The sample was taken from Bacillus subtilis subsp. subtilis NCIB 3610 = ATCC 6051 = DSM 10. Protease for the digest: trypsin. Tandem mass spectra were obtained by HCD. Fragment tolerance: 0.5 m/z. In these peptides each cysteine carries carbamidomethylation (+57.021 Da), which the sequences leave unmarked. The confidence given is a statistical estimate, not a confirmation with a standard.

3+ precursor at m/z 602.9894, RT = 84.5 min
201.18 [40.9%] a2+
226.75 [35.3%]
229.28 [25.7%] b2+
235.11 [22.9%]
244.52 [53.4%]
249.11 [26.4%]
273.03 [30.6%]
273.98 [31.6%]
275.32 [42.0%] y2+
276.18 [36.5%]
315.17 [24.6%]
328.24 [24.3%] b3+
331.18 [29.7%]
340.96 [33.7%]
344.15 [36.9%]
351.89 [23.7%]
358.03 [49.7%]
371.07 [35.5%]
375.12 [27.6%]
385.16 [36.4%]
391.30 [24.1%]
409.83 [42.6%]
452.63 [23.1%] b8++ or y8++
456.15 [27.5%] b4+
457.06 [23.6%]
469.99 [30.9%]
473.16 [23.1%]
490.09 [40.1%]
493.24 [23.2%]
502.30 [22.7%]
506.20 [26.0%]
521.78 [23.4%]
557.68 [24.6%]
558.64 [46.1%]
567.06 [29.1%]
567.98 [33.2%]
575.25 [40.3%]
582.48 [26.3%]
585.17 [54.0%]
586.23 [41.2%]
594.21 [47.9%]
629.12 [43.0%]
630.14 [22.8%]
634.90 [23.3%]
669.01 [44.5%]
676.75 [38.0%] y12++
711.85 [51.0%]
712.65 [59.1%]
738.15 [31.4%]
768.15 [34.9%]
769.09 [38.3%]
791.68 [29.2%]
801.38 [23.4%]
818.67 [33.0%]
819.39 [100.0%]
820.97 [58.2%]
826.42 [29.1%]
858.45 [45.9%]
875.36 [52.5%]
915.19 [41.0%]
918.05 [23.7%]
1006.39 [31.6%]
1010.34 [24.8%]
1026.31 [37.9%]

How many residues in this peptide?
A total of 16 residues.

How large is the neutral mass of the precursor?
The value is 1805.946 Da, the product of (m/z − 1.00728) and 3.

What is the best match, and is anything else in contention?
LDVQYGDITSIDIVQK 0.95

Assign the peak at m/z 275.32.
m/z 275.32 is identified as y2+, representing the last 2 residues (QK), charge 1+.

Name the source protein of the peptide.
NADH dehydrogenase-like protein YutJ (yutJ, O32117), residues 69 to 84.